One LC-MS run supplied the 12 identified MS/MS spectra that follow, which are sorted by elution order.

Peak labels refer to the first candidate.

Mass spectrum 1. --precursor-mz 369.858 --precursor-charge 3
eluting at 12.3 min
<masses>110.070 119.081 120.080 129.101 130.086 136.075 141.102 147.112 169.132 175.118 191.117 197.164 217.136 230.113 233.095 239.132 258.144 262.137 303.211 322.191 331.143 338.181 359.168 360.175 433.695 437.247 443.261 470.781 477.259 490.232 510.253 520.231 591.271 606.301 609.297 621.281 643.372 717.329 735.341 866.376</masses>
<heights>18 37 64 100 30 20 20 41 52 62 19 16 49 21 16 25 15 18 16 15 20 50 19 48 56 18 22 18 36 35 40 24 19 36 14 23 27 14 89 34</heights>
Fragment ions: [(175.12, "y1"), (303.21, "y2"), (477.26, "y3"), (239.13, "y3++"), (606.30, "y4"), (735.34, "y5"), (866.38, "y6"), (433.70, "y6++"), (490.23, "y7++"), (717.33, "y5-H2O"), (359.17, "y5-H2O++")]
Interpretation: KLMEEC[+71.0371]KR [90%]
Measured neutral mass: 1106.552 Da

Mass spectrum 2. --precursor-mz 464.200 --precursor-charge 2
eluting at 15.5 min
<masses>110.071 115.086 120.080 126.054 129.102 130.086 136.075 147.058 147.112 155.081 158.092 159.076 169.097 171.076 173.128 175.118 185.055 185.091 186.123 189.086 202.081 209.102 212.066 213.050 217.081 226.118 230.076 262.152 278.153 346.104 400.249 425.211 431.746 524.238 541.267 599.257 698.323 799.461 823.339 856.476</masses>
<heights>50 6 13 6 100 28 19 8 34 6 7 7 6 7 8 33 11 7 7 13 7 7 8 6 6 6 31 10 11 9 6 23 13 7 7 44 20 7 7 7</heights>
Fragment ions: [(175.12, "y1"), (262.15, "y2"), (425.21, "y3"), (599.26, "y4"), (698.32, "y5"), (230.08, "b2"), (158.09, "y1-NH3"), (212.07, "b2-H2O"), (213.05, "b2-NH3"), (202.08, "a2"), (136.08, "imm. Y")]
Interpretation: DNVC[+71.0371]YSR [90%]
Measured neutral mass: 926.385 Da

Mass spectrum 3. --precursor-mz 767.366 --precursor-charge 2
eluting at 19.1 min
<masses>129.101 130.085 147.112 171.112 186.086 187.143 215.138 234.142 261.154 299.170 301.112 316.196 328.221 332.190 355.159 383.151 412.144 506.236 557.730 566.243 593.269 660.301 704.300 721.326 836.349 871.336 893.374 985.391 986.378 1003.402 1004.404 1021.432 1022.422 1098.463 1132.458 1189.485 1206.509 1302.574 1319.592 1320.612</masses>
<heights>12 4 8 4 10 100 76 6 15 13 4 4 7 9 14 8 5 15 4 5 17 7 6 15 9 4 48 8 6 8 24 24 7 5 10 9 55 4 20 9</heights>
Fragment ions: [(147.11, "y1"), (261.15, "y2"), (332.19, "y3"), (506.24, "y4"), (593.27, "y5"), (721.33, "y6"), (836.35, "y7"), (893.37, "y8"), (1021.43, "y9"), (1206.51, "y11"), (1319.59, "y12"), (660.30, "y12++"), (215.14, "b2"), (328.22, "b3"), (129.10, "y1-H2O"), (130.09, "y1-NH3"), (704.30, "y6-NH3"), (1004.40, "y9-NH3"), (1132.46, "y10-NH3"), (566.24, "y10-H2O++"), (1189.49, "y11-NH3"), (1302.57, "y12-NH3"), (187.14, "a2"), (171.11, "internal IG"), (186.09, "internal GQ"), (299.17, "internal IGQ"), (301.11, "internal QGD")]
Interpretation: TIIGQQGDQSC[+71.0371]ANK [90%]
Measured neutral mass: 1532.717 Da

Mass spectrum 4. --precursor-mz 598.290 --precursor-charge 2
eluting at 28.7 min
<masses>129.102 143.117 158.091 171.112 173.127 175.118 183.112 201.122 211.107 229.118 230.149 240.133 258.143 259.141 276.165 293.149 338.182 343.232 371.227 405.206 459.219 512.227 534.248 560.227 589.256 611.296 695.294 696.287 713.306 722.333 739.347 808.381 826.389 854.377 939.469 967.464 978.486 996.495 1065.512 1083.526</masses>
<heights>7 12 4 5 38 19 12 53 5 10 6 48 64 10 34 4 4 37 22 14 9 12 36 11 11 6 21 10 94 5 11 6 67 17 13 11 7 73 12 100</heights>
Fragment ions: [(175.12, "y1"), (338.18, "y2"), (512.23, "y3"), (611.30, "y4"), (739.35, "y5"), (854.38, "y6"), (967.46, "y7"), (229.12, "b2"), (158.09, "y1-NH3"), (722.33, "y5-NH3"), (211.11, "b2-H2O"), (201.12, "a2")]
Interpretation: EVLDQVC[+71.0371]YR [90%]
Measured neutral mass: 1194.565 Da

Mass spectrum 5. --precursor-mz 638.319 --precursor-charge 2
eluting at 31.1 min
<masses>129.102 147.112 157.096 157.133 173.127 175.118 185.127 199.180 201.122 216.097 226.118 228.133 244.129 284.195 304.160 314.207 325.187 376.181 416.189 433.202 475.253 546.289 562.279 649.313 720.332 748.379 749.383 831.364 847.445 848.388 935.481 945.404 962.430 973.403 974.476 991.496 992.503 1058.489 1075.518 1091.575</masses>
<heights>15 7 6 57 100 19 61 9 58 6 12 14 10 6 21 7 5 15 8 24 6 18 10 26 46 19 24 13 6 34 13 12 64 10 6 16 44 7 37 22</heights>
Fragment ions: [(175.12, "y1"), (304.16, "y2"), (433.20, "y3"), (546.29, "y4"), (720.33, "y5"), (848.39, "y6"), (962.43, "y7"), (1075.52, "y8"), (201.12, "b2"), (314.21, "b3"), (831.36, "y6-NH3"), (416.19, "y6-NH3++"), (945.40, "y7-NH3"), (1058.49, "y8-NH3"), (173.13, "a2"), (228.13, "internal LN")]
Interpretation: SLLNQC[+71.0371]IEER [90%]
Measured neutral mass: 1274.623 Da
Apparently also in the isolation window: ALVGSVVSSVNDK/2 at m/z 637.85, with y1 147.11, b2 185.13, b3 284.20, y3 376.18, y4 475.25, y5 562.28, y6 649.31, y7 748.38, y8 847.45, y10 991.50

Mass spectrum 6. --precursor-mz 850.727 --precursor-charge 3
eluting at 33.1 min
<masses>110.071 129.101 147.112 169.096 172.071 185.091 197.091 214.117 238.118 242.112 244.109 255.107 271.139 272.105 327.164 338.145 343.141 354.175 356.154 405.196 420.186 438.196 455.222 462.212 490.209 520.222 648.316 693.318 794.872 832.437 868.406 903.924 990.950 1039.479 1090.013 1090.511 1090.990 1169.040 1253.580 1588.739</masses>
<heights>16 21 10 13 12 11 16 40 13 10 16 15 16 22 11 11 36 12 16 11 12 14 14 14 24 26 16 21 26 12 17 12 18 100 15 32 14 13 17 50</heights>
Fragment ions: [(147.11, "y1"), (405.20, "y3"), (520.22, "y4"), (648.32, "y5"), (832.44, "y7"), (1090.51, "y9"), (1253.58, "y10"), (1588.74, "y13"), (794.87, "y13++"), (868.41, "y14++"), (903.92, "y15++"), (990.95, "y16++"), (1039.48, "y17++"), (1169.04, "y20++"), (214.12, "b2"), (271.14, "b3"), (129.10, "y1-H2O"), (197.09, "b2-NH3"), (354.18, "b4-H2O"), (455.22, "b5-H2O"), (172.07, "internal NG"), (244.11, "internal PC[+71.0371]-CO"), (272.11, "internal PC[+71.0371]"), (343.14, "internal PC[+71.0371]A"), (490.21, "internal PC[+71.0371]AF"), (110.07, "imm. H")]
Interpretation: VNGTTPC[+71.0371]AFPTHYEEALKDEEK [90%]
Measured neutral mass: 2549.159 Da

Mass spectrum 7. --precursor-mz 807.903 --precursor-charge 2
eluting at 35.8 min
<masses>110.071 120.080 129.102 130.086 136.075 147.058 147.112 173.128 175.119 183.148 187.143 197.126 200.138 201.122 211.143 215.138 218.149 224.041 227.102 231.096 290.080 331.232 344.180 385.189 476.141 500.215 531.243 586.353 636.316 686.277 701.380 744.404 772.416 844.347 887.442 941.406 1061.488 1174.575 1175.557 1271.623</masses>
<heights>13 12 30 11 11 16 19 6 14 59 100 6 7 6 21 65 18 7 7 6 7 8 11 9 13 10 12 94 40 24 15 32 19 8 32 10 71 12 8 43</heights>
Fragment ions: [(147.11, "y1"), (218.15, "y2"), (331.23, "y3"), (586.35, "y6"), (701.38, "y7"), (772.42, "y8"), (887.44, "y9"), (1061.49, "y10"), (531.24, "y10++"), (1174.58, "y11"), (1271.62, "y12"), (636.32, "y12++"), (215.14, "b2"), (344.18, "b3"), (129.10, "y1-H2O"), (130.09, "y1-NH3"), (200.14, "y2-H2O"), (201.12, "y2-NH3"), (197.13, "b2-H2O"), (187.14, "a2"), (183.15, "internal PI-CO"), (211.14, "internal PI"), (227.10, "internal EP"), (290.08, "internal C[+71.0371]D"), (385.19, "internal PIC[+71.0371]"), (476.14, "internal C[+71.0371]DAD"), (500.22, "internal PIC[+71.0371]D"), (686.28, "internal PIC[+71.0371]DAD")]
Interpretation: TLEPIC[+71.0371]DADPSALAK [90%]
Measured neutral mass: 1613.791 Da

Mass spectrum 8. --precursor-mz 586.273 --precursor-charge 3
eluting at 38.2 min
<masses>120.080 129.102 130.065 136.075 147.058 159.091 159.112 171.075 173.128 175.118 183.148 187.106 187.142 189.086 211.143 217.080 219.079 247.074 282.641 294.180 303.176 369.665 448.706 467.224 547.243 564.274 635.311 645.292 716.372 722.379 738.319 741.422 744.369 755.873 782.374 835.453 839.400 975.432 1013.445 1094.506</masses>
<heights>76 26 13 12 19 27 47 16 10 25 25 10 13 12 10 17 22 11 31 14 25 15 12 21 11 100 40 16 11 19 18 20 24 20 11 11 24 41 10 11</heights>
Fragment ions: [(175.12, "y1"), (467.22, "y3"), (564.27, "y4"), (282.64, "y4++"), (635.31, "y5"), (782.37, "y6"), (839.40, "y7"), (1013.45, "y8"), (755.87, "y12++"), (247.07, "b2"), (744.37, "b6"), (975.43, "b8"), (547.24, "y4-NH3"), (1094.51, "y9-H2O"), (219.08, "a2"), (716.37, "a6"), (120.08, "imm. F"), (136.08, "imm. Y")]
Interpretation: DMIREVC[+71.0371]GFAPYER [90%]
Measured neutral mass: 1755.797 Da

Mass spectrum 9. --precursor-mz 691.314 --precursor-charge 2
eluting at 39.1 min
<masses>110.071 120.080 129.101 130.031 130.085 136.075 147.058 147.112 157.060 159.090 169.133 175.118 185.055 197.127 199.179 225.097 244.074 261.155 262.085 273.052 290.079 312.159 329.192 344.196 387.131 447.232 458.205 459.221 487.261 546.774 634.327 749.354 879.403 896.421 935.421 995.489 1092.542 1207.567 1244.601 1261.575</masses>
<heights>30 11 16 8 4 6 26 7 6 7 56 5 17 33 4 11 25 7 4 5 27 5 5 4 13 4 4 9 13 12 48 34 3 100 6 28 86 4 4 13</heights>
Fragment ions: [(175.12, "y1"), (329.19, "y3"), (487.26, "y5"), (634.33, "y6"), (749.35, "y7"), (896.42, "y8"), (995.49, "y9"), (1092.54, "y10"), (546.77, "y10++"), (1207.57, "y11"), (290.08, "b2"), (387.13, "b3"), (147.06, "a1"), (262.09, "a2"), (169.13, "internal PV-CO"), (197.13, "internal PV"), (344.20, "internal PVF"), (459.22, "internal DPVF"), (120.08, "imm. F")]
Interpretation: C[+71.0371]DPVFDFGTGPR [90%]
Measured neutral mass: 1380.613 Da

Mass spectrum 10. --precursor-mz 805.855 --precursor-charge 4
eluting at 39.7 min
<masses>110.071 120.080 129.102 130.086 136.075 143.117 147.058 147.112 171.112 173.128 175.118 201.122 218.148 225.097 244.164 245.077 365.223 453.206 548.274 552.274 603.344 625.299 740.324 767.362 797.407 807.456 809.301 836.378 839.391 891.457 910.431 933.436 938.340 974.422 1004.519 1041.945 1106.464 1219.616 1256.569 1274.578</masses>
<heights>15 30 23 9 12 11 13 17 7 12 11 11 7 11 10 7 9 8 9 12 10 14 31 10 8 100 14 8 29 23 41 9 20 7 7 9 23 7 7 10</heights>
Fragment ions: [(147.11, "y1"), (218.15, "y2"), (625.30, "y5"), (740.32, "y6"), (839.39, "y7"), (910.43, "y8"), (225.10, "b2"), (453.21, "b4"), (552.27, "b5"), (767.36, "b7"), (1274.58, "b11"), (1041.95, "b18++"), (1106.46, "b19++"), (129.10, "y1-H2O"), (130.09, "y1-NH3"), (201.12, "y2-NH3"), (1256.57, "b11-H2O"), (143.12, "internal VA-CO"), (171.11, "internal VA"), (245.08, "internal ED"), (110.07, "imm. H"), (120.08, "imm. F")]
Interpretation: HSVEVTNC[+71.0371]FSVPHNESEDEVAVDMEFAK [90%]
Measured neutral mass: 3219.391 Da

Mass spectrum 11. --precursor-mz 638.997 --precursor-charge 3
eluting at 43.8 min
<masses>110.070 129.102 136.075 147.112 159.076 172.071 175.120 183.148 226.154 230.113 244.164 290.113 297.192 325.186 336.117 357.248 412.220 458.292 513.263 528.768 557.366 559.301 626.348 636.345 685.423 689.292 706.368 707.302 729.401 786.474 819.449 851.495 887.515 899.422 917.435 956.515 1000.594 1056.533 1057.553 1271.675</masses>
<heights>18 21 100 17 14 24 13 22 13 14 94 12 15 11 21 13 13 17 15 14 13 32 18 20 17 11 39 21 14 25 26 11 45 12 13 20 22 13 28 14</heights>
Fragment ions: [(175.12, "y1"), (559.30, "y4"), (706.37, "y5"), (819.45, "y6"), (956.52, "y7"), (1057.55, "y8"), (1271.68, "y10"), (636.35, "y10++"), (729.40, "y12++"), (172.07, "b2"), (110.07, "imm. H")]
Interpretation: NGGTQSVTLTHLFPLC[+71.0371]R [90%]
Measured neutral mass: 1913.969 Da

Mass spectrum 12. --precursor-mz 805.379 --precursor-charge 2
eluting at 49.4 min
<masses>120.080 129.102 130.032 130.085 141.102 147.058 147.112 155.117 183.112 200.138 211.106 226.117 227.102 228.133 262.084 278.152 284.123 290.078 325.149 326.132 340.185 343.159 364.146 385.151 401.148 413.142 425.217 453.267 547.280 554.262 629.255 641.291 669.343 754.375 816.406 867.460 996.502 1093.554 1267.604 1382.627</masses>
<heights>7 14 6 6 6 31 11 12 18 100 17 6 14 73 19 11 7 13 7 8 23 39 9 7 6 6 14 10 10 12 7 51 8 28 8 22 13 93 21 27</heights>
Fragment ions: [(147.11, "y1"), (278.15, "y2"), (425.22, "y3"), (554.26, "y4"), (641.29, "y5"), (754.38, "y6"), (867.46, "y7"), (996.50, "y8"), (1093.55, "y9"), (547.28, "y9++"), (1267.60, "y10"), (1382.63, "y11"), (228.13, "b2"), (343.16, "b3"), (129.10, "y1-H2O"), (130.09, "y1-NH3"), (211.11, "b2-NH3"), (325.15, "b3-H2O"), (326.13, "b3-NH3"), (200.14, "a2"), (227.10, "internal PE"), (262.08, "internal DC[+71.0371]-CO"), (290.08, "internal DC[+71.0371]"), (340.19, "internal PEL"), (364.15, "internal SEF"), (401.15, "internal C[+71.0371]PE"), (453.27, "internal PELI"), (669.34, "internal PELISE"), (120.08, "imm. F")]
Interpretation: NLDC[+71.0371]PELISEFMK [90%]
Measured neutral mass: 1608.743 Da

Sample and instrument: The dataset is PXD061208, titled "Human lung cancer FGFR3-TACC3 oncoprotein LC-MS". This sample is of Homo sapiens origin. The study looks for interaction partners that may mediate oncogenesis driven by the FGFR3-TACC3 fusion in lung cancer. FLAG immunoprecipitates from A549 cells expressing FGFR3 or one of two FGFR3-TACC3 fusion variants (FTS, FTL) were analysed by label-free quantitative proteomics. RIPA lysis, anti-FLAG M2 bead immunoprecipitation, FASP trypsin digestion; nanoLC (C18, 60 min gradient) on Orbitrap Exploris 480 with FAIMS (-40/-60 V), DDA HCD, label-free. Sample details: strain: A549; material: cell lysate immunoprecipitate; extract: anti-FLAG immunoprecipitation. Digestion: trypsin. Peptides were fragmented with HCD and the spectra were recorded on Orbitrap Exploris 480.